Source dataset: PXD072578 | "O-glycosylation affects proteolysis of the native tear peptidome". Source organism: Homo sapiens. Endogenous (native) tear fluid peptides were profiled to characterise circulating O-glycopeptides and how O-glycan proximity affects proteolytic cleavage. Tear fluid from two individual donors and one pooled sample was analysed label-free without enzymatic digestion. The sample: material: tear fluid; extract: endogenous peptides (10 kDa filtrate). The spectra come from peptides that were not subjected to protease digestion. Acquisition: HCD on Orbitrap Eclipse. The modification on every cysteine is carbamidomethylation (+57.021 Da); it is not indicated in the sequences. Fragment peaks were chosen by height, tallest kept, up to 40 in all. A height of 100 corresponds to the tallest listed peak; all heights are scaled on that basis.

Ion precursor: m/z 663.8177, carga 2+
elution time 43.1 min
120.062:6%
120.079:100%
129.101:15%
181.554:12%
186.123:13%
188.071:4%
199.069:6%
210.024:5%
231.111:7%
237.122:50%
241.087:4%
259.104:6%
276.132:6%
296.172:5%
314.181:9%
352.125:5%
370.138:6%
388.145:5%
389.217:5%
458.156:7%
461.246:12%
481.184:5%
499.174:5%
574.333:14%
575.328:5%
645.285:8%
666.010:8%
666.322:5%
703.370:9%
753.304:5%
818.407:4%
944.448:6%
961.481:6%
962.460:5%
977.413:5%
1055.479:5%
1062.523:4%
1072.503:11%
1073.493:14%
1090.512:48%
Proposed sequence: GKQFIENGSEFA (confidence 99%)
PTMs: none
Formula: C59H87N15O20
Calculated monoisotopic mass: 1325.6252 Da
Intensity explained: 70%
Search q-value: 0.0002
Taxon: Homo sapiens
Peaks accounted for:
120.079 F immonium
237.122 y2+
1090.512 b10+
574.333 b5+
1073.493 b10-NH3+
186.123 b2+
461.246 b4+
1072.503 b10-H2O+
703.370 b6+
314.181 b3+
276.132 int. QF
944.448 b9-NH3+
259.104 int. NGS
389.217 int. QFI
753.304 y7+
296.172 b3-H2O+
388.145 int. ENGS
1062.523 a10+